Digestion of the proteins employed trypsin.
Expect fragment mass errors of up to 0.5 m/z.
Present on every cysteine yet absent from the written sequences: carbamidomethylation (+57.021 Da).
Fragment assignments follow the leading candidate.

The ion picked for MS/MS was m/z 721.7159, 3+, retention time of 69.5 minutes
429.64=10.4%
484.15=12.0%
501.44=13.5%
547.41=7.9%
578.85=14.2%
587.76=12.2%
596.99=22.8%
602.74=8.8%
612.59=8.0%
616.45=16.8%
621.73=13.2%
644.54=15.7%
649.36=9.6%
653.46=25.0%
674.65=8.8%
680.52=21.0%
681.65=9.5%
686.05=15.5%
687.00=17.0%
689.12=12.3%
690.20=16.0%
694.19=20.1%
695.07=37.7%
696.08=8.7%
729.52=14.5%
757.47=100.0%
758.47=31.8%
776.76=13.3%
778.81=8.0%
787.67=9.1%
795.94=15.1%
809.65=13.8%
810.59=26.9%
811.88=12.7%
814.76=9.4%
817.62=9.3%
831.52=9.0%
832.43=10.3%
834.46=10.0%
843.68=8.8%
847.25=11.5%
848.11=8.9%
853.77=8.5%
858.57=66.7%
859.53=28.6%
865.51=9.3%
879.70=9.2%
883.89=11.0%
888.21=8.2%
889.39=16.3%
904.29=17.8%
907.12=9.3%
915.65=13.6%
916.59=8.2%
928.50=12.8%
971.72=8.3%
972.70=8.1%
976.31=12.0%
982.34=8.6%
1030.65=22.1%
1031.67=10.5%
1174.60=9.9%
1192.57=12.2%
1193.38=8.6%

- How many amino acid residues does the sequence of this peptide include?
  Residue count: 20.

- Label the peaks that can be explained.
  y5 (547.41); y7 (757.47); y8 (858.57); y9 (971.72); y15++ (795.94); y16++ (831.52); y18++ (982.34); b11 (1192.57); b11++ (596.99); b12++ (653.46); b11 M+1 (1193.38)

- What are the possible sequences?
  EAWDAGKFASEITPITISVK, confident, 99%

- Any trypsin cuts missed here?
  1, namely after K7.